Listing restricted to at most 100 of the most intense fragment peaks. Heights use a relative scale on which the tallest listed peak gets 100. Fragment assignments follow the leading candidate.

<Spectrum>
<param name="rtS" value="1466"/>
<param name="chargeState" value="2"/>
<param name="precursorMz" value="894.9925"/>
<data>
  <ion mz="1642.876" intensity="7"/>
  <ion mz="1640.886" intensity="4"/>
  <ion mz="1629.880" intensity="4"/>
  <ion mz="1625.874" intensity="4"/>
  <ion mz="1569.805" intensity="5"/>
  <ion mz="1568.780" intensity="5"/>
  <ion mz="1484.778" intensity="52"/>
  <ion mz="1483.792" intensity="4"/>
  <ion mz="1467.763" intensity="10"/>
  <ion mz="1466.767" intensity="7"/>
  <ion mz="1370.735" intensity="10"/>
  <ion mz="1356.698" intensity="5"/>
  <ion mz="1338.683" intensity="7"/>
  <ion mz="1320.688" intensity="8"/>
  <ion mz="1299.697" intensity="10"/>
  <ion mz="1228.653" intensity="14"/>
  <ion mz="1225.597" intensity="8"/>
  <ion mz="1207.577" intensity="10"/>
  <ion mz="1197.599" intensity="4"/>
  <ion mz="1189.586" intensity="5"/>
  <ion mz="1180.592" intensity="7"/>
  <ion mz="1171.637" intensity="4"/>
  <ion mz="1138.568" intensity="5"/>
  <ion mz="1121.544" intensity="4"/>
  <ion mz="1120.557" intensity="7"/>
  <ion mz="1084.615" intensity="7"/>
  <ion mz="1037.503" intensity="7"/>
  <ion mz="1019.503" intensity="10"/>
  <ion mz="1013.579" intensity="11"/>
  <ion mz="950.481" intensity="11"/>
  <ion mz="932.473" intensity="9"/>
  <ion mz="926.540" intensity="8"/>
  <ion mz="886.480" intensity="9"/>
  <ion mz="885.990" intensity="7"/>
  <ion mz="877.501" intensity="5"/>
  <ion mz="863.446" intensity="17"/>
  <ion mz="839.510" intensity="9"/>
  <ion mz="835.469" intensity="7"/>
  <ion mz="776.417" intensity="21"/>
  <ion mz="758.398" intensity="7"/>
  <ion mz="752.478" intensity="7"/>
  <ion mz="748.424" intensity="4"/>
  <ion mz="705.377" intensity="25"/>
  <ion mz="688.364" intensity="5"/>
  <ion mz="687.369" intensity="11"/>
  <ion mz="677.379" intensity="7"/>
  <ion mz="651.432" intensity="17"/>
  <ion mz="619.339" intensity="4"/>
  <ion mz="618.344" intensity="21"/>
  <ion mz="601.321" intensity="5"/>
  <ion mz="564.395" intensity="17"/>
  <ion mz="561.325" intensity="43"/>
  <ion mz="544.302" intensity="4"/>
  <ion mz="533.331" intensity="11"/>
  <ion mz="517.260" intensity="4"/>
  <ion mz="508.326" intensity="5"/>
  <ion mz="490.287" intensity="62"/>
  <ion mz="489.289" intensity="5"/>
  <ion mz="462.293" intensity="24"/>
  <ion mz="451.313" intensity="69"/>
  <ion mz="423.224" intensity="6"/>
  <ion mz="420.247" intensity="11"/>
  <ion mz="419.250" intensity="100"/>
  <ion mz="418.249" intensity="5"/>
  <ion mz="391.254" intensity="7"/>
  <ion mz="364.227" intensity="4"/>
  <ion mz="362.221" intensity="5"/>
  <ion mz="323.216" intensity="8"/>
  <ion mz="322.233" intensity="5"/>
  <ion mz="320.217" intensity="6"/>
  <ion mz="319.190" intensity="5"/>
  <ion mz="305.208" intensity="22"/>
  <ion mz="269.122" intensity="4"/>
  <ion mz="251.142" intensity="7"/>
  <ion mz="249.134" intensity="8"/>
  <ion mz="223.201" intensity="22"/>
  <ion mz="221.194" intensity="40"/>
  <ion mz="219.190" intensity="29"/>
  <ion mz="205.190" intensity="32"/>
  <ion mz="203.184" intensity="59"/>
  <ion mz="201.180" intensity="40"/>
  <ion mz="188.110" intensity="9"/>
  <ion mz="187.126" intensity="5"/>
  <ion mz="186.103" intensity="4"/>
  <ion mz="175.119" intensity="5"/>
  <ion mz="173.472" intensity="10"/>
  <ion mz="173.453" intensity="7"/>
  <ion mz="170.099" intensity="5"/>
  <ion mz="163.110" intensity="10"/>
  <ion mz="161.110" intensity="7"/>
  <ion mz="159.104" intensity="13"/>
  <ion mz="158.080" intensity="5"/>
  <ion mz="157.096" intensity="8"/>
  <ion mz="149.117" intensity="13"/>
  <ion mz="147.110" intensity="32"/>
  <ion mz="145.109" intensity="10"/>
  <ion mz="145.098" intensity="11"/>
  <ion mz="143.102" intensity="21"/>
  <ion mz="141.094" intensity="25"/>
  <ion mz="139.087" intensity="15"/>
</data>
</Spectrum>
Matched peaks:
| m/z | ion |
|---|---|
| 419.250 | b1 |
| 451.313 | y1 |
| 490.287 | b2 |
| 561.325 | b3 |
| 705.377 | b5 |
| 462.293 | a2 |
| 305.208 | tag ion |
| 776.417 | b6 |
| 618.344 | b4 |
| 651.432 | y3 |
| 863.446 | b7 |
| 564.395 | y2 |
| 1228.653 | y10 |
| 1013.579 | y7 |
| 533.331 | a3 |
| 687.369 | b5-H2O |
| 950.481 | b8 |
| 1299.697 | y11 |
| 1207.577 | b11-H2O |
| 1370.735 | y12 |
| 1019.503 | b9-H2O |
| 886.480 | p-NH3^2+ |
| 932.473 | b8-H2O |
| 839.510 | y5 |
| 1225.597 | b11 |
| 926.540 | y6 |
| 1320.688 | b12-H2O |
| 752.478 | y4 |
| 758.398 | b6-H2O |
| 1338.683 | b12 |
| 1037.503 | b9 |
| 1120.557 | b10-H2O |
| 677.379 | a5 |
| 885.990 | p-H2O^2+ |
| 1084.615 | y8 |
| 391.254 | a1 |
| 1138.568 | b10 |
| 601.321 | b4-NH3 |
| 688.364 | b5-NH3 |
| 748.424 | a6 |
| 1171.637 | y9 |
| 1121.544 | b10-NH3 |
| 544.302 | b3-NH3 |
| 1197.599 | a11 |
ID: [iTRAQ8plex]-NAAGSASSSTSLK[iTRAQ8plex]
Match confidence: 99%
Modified residues: an iTRAQ 8-plex tag on the N-terminus and an iTRAQ 8-plex tag on K13
Theoretical neutral mass: 1787.9839 Da
Precursor error: -7.5 ppm
Explained intensity: 51%
Cleavages seen: 12 of 12
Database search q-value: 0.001

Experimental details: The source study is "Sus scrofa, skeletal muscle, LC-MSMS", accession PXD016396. The biological source of the sample is Sus scrofa domesticus. Experimental condition: run type: fraction series; strain: Duroc x Landrace x Large White crossbred; material: longissimus dorsi skeletal muscle; multiplexed diets: control (1.31% lysine), lysine deficiency (0.83% lysine), lysine rescue, pooled reference; fraction: 12. The protease used was trypsin. Fragmentation: HCD; instrument: Orbitrap Fusion.